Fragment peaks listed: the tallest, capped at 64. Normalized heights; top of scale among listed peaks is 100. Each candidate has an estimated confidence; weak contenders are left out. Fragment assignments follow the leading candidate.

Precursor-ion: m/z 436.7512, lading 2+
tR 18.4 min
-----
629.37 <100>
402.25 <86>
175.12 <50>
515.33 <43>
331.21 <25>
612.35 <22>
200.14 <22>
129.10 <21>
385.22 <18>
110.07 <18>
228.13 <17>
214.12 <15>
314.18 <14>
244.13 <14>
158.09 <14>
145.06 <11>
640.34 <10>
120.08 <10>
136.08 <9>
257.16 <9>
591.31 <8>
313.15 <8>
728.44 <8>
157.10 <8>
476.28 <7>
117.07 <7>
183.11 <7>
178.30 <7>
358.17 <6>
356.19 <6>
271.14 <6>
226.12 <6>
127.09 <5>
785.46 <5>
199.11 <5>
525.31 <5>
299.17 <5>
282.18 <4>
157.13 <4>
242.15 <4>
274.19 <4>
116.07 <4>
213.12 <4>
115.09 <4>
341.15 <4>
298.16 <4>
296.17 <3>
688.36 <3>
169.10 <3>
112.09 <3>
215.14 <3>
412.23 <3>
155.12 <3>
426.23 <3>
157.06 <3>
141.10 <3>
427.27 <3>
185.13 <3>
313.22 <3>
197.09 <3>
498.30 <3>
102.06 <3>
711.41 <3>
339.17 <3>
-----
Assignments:
y1 +R 175.12
y2 +V 274.19
y3 +G 331.21
y4 +A 402.25
y5 +I 515.33
y6 +N 629.37
y7 +V 728.44
y8 +G 785.46
b2 +SG 145.06
b3 +V 244.13
b4 +N 358.17
y1-NH3 158.09
y2-NH3 257.16
y3-NH3 314.18
y4-NH3 385.22
y5-NH3 498.30
y6-NH3 612.35
y7-NH3 711.41
b3-H2O 226.12
b4-NH3 341.15
a2 117.07
internal-GV-CO 129.10
internal-GV 157.10
internal-IA-CO 157.13
internal-IA 185.13
internal-NI-CO 200.14
internal-VN 214.12
internal-NI 228.13
internal-IAG 242.15
internal-GVN 271.14
internal-NIA 299.17
internal-NIAG 356.19
immonium R-NH3 112.09
Leading candidate: SGVNIAGVR
Reliability: 99%
Modifications: none
Monoisotopic mass: 871.4876 Da
Error: +0.3 ppm
Bond coverage: 8 of 8
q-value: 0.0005
Neutral mass: 871.488 Da
Stretches of unproven order: none

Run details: Material from Scylla paramamosain was analysed. The proteins had been digested by trypsin. Setup: Orbitrap Fusion Lumos, HCD.